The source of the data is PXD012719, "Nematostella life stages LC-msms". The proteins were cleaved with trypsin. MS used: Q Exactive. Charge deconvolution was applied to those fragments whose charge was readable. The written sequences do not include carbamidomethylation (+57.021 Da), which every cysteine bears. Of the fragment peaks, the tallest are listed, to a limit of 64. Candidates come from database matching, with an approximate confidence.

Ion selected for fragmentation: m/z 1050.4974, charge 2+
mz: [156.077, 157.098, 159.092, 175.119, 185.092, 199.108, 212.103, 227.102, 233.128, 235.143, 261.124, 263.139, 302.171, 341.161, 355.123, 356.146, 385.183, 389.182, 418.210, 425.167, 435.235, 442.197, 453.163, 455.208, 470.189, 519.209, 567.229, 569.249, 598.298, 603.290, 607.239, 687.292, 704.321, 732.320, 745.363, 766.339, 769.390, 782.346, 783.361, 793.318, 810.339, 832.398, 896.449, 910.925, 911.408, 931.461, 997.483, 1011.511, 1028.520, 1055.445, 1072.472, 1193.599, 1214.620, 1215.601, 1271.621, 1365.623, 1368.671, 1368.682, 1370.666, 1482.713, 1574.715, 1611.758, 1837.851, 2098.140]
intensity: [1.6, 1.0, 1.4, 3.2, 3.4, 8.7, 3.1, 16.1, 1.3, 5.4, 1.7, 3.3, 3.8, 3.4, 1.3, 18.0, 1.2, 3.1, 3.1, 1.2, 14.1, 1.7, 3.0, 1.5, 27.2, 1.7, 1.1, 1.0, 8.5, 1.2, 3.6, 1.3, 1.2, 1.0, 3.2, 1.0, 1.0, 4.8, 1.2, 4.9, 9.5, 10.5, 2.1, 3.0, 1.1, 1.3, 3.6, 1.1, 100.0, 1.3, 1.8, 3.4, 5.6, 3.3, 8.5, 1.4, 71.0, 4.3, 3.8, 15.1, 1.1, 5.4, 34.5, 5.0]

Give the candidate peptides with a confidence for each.
VYPEENPGWPVSFYPYR - 0.99

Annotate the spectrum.
159.092	immonium W
175.119	y1
199.108	int. PE-28
212.103	int. NP
227.102	int. PE
233.128	int. YP-28
235.143	a2
261.124	int. YP
263.139	b2
341.161	int. PGW
356.146	int. PEE
418.210	y3-17
435.235	y3
470.189	int. PEEN
519.209	int. YPEE
598.298	y4
704.321	a6
732.320	b6
745.363	y5
832.398	y6
910.925	y15-17^2+
931.461	y7
1028.520	y8
1055.445	b9-17
1072.472	b9
1271.621	y10
1368.671	y11
1482.713	y12
1611.758	y13
1837.851	y15

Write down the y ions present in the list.
y1, y3, y4, y5, y6, y7, y8, y10, y11, y12, y13 and y15.

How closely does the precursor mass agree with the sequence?
The error is +0.7 ppm, given a calculated m/z of 1050.4967.